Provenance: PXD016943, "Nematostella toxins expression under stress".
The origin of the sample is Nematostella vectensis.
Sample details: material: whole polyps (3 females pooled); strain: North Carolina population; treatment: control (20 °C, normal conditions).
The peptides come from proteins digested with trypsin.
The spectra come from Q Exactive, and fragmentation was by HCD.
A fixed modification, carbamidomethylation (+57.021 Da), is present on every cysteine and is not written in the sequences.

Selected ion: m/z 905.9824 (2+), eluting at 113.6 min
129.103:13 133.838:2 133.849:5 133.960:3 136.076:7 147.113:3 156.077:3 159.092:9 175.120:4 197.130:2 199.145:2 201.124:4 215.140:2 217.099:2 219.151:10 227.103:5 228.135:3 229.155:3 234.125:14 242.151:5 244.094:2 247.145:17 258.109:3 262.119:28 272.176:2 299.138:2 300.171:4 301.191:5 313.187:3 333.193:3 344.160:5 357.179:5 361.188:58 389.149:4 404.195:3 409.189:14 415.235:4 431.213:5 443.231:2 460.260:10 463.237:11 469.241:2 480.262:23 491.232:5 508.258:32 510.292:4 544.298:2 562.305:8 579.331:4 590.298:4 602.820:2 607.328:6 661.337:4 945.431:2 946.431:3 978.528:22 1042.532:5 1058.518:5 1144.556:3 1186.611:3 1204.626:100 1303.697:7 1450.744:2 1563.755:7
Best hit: VFNFVPEPNSGLSYIK
Conf.: 90%
Other possibilities: none
Modifications: none
Backbone bonds with an ion: 7 of 15
Source protein: Sodium/potassium-transporting ATPase subunit beta (NEMVEDRAFT_v1g237547, A7SVE8)
Protein positions: 192-207
Measured neutral mass: 1809.950 Da
Fragment matches:
129.103 13 y1-H2O
133.838 2 none
133.849 5 none
133.960 3 none
136.076 7 Imm-Y
147.113 3 y1
156.077 3 none
159.092 9 none
175.120 4 none
197.130 2 int. VP
199.145 2 none
201.124 4 int. LS
215.140 2 none
217.099 2 none
219.151 10 a2
227.103 5 int. PE
228.135 3 none
229.155 3 none
234.125 14 int. FN-CO
242.151 5 none
244.094 2 none
247.145 17 b2
258.109 3 none
262.119 28 int. FN
272.176 2 none
299.138 2 int. PNS
300.171 4 none
301.191 5 none
313.187 3 none
333.193 3 a3
344.160 5 b3-NH3
357.179 5 none
361.188 58 b3
389.149 4 none
404.195 3 none
409.189 14 int. FNF
415.235 4 none
431.213 5 none
443.231 2 none
460.260 10 none
463.237 11 none
469.241 2 int. PNSGL
480.262 23 a4
491.232 5 b4-NH3
508.258 32 b4
510.292 4 y4
544.298 2 none
562.305 8 none
579.331 4 a5
590.298 4 b5-NH3
602.820 2 y11(2+)
607.328 6 b5
661.337 4 none
945.431 2 none
946.431 3 none
978.528 22 y9
1042.532 5 none
1058.518 5 none
1144.556 3 none
1186.611 3 y11-H2O
1204.626 100 y11
1303.697 7 y12
1450.744 2 none
1563.755 7 none